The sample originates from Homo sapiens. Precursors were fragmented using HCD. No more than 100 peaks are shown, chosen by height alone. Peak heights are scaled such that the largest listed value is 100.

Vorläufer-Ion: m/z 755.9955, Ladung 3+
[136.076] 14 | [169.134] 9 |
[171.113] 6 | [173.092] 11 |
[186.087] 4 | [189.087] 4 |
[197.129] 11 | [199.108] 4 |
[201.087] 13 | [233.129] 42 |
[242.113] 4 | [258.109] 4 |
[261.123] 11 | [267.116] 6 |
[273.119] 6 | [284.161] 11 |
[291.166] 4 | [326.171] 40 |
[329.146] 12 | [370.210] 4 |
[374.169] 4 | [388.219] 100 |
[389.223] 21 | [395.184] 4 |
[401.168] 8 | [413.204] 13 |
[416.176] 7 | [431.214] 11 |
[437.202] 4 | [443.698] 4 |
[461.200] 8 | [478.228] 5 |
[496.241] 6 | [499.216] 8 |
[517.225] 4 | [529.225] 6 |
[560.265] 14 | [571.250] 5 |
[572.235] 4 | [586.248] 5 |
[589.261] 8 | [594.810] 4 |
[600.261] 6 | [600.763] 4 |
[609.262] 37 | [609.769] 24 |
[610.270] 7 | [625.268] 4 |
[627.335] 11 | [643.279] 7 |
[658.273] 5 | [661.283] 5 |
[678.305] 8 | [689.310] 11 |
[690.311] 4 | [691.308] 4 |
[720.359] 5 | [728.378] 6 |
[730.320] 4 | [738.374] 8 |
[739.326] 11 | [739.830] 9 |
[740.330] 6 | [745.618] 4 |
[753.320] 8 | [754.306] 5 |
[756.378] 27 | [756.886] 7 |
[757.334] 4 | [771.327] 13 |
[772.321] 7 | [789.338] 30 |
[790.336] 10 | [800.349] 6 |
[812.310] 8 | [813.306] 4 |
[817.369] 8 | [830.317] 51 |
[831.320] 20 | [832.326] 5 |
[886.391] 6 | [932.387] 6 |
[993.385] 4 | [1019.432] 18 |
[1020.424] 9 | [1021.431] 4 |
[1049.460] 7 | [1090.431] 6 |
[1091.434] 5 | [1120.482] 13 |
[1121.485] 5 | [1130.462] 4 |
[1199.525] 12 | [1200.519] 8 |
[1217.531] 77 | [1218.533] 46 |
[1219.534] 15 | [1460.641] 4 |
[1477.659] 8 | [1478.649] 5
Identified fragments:
  388.219 y4
  1217.531 y12
  1218.533 y12+i
  233.129 int. PY-CO
  609.262 y12^2
  789.338 b8
  609.769 y12^2+i
  389.223 y4+i
  1019.432 y10
  1219.534 y12+2i
  560.265 y6
  136.076 imm. Y
  771.327 b8-H2O
  201.087 b2
  1120.482 y11
  1199.525 y12-H2O
  329.146 b3
  739.326 y14^2
  261.123 int. PY
  689.310 y7
  173.092 a2
  790.336 b8+i
  739.830 y14^2+i
  499.216 b5-H2O
  817.369 y8
  401.168 int. PTSD
  1477.659 y14
  1200.519 y12-H2O+i
  643.279 b7-H2O
  772.321 b8-NH3
  610.270 y12^2+2i
  1049.460 b10
  416.176 b4
  932.387 y9
  740.330 y14^2+2i
  529.225 int. PTSDQ
  600.261 y12-H2O^2
  273.119 int. SGQ
  171.113 int. PT-CO
  886.391 b9
  800.349 y8-NH3
  661.283 b7
  586.248 b6-H2O
  658.273 int. PTSDQE
  1121.485 y11+i
  291.166 y3
  730.320 y14-H2O^2
  199.108 int. PT
  258.109 int. EQ
  189.087 int. ST
  517.225 b5
  242.113 int. PGS
  600.763 y12-H2O^2+i
  370.210 y4-H2O
  690.311 y7+i
  374.169 int. TSGQ
  186.087 int. GQ
  1460.641 y14-NH3
Best hit: AEQSTSGQPYPTSDQEGDPGSK
How sure: 99%
Other possibilities: none
Molecular formula: C92H140N26O41
Mass error: -1.0 ppm
Backbone bonds with an ion: 16 of 21
Residues the ladder does not order: A1-E2, S6-G7, G17-D18, G20-K22